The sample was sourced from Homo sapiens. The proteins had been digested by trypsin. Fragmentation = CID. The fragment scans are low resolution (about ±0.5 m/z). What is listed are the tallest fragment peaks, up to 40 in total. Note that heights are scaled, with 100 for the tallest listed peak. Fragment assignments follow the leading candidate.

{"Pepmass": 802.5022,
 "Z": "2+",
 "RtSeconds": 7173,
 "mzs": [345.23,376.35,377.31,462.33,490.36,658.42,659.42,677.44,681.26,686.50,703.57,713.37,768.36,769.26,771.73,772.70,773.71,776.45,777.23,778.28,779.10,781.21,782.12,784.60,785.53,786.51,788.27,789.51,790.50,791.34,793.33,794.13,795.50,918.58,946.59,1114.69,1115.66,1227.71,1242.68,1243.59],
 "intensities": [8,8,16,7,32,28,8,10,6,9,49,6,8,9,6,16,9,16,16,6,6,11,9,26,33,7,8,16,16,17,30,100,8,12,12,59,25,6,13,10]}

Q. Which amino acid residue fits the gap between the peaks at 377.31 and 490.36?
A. The peaks are 113.05 apart, matching leucine or isoleucine (L/I) with residue mass 113.08.

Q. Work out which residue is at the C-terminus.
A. Lysine (K)

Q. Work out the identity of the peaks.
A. 1114.69 is y8 | 490.36 is b2 | 793.33 is prec-H2O++ | 658.42 is y4 | 1115.66 is y8 iso1 | 377.31 is b1 | 946.59 is b6 | 918.58 is y6 | 686.50 is b4 | 659.42 is y4 iso1 | 376.35 is y1 | 462.33 is a2 | 1227.71 is y9

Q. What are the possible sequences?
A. (tmt)-FIPVLFPNAK(tmt) - 0.98

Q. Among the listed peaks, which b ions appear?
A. b1, b2, b4 and b6.

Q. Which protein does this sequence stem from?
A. E3 ubiquitin ligase TRAF3IP2 (TRAF3IP2, O43734), residues 516 to 525.

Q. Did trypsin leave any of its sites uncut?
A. None present.